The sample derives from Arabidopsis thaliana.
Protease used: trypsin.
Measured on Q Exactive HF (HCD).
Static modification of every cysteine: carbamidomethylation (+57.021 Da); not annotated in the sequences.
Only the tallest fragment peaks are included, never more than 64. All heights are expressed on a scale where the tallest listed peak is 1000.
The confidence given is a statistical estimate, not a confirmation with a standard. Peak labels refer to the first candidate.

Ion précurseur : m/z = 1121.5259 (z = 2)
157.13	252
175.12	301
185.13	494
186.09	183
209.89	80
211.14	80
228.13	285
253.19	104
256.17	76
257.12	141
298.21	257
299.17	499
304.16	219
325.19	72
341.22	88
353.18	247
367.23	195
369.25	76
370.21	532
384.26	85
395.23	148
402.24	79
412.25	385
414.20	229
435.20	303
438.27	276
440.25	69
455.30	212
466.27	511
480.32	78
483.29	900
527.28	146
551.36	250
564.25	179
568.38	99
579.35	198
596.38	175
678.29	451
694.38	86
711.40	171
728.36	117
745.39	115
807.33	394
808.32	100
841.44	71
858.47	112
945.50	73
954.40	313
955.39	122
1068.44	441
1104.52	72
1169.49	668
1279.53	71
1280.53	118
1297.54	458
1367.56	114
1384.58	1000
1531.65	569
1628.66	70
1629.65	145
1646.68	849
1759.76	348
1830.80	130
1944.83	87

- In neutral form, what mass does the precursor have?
  Neutral mass: 2241.037 Da; formula: (m/z − 1.00728) × 2.

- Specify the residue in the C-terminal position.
  Residue: arginine (R).

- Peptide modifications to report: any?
  No reportable modification.

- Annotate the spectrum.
  175.12 is y1 +R | 304.16 is y2 +E | 435.20 is y3 +M | 564.25 is y4 +E | 678.29 is y5 +N | 807.33 is y6 +E | 954.40 is y7 +F | 1068.44 is y8 +N | 1169.49 is y9 +T | 1297.54 is y10 +Q | 1384.58 is y11 +S | 1531.65 is y12 +F | 1646.68 is y13 +D | 1759.76 is y14 +L | 1830.80 is y15 +A | 1944.83 is y16 +N | 185.13 is b2 +AL | 298.21 is b3 +L | 412.25 is b4 +N | 483.29 is b5 +A | 596.38 is b6 +L | 711.40 is b7 +D | 858.47 is b8 +F | 945.50 is b9 +S | 1279.53 is y10-H2O | 1367.56 is y11-NH3 | 1628.66 is y13-H2O | 1629.65 is y13-NH3 | 395.23 is b4-NH3 | 466.27 is b5-NH3 | 579.35 is b6-NH3 | 694.38 is b7-NH3 | 841.44 is b8-NH3 | 157.13 is a2 | 384.26 is a4 | 455.30 is a5 | 568.38 is a6 | 186.09 is internal NA | 228.13 is internal LN | 299.17 is internal LNA | 341.22 is internal LLN | 414.20 is internal NALD

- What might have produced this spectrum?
  ALLNALDFSQTNFENEMER (almost certain, 99%)

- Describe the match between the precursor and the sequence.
  With a calculated m/z of 1121.5259, the error comes to 0.0 ppm.

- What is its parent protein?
  Importin N-terminal domain-containing protein (AXX17_At3g08530, A0A178VBV4), residues 201 to 219; it is shared, with other genes numbering 5.